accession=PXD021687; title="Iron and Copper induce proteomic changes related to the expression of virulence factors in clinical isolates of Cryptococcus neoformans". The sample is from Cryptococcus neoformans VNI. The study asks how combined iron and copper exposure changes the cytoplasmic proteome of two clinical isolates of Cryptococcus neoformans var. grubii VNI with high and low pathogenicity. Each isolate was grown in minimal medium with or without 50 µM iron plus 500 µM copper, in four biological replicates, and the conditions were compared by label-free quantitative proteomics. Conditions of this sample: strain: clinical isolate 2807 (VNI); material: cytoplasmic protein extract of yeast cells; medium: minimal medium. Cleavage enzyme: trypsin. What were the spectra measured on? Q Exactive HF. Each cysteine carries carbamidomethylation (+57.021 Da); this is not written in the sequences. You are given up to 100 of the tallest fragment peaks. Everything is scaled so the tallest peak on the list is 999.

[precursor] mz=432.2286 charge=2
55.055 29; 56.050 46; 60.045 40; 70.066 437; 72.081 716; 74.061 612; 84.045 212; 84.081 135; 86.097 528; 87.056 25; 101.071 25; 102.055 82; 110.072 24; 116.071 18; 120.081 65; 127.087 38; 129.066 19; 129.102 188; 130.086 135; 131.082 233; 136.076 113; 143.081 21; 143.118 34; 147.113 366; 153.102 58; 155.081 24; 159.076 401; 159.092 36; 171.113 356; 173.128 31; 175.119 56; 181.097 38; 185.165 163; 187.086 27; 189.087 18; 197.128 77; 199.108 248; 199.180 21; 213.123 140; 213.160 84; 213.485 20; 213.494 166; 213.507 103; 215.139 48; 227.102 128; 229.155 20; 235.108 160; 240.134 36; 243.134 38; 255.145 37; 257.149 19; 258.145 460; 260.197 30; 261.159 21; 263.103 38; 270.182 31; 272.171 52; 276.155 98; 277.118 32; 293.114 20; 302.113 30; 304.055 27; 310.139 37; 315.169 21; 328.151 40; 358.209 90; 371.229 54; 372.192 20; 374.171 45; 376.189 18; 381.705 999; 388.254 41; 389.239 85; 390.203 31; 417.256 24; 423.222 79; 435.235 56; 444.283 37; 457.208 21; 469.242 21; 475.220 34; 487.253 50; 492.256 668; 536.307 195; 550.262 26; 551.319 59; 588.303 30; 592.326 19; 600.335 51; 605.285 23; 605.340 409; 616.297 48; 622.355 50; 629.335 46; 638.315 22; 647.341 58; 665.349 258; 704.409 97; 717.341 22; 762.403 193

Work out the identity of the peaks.
- 147.11: y1
- 276.16: y2
- 389.24: y3
- 536.31: y4
- 665.35: y5
- 762.40: y6
- 381.71: y6++
- 199.11: b2
- 328.15: b3
- 475.22: b4
- 588.30: b5
- 717.34: b6
- 129.10: y1-H2O
- 130.09: y1-NH3
- 258.15: y2-H2O
- 371.23: y3-H2O
- 647.34: y5-H2O
- 181.10: b2-H2O
- 310.14: b3-H2O
- 457.21: b4-H2O
- 74.06: a1
- 171.11: a2
- 423.22: p-H2O++
- 215.14: internal-LE-CO
- 227.10: internal-PE
- 243.13: internal-LE
- 261.16: internal-FL
- 277.12: internal-EF
- 372.19: internal-EFL-H2O
- 374.17: internal-PEF
- 390.20: internal-EFL
- 487.25: internal-PEFL
- 616.30: internal-PEFLE
- 70.07: P immonium
- 84.05: E-H2O immonium
- 84.08: K-NH3 immonium
- 86.10: L/I immonium
- 102.06: E immonium
- 120.08: F immonium

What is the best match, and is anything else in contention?
TPEFLEK
Confidence: 99%
Probable co-eluting peptide: SAVLGYPR (2+, m/z 431.74): b2 159.08, y1 175.12, y2 272.17, y3 435.24, y4 492.26, y5 605.34, y6 704.41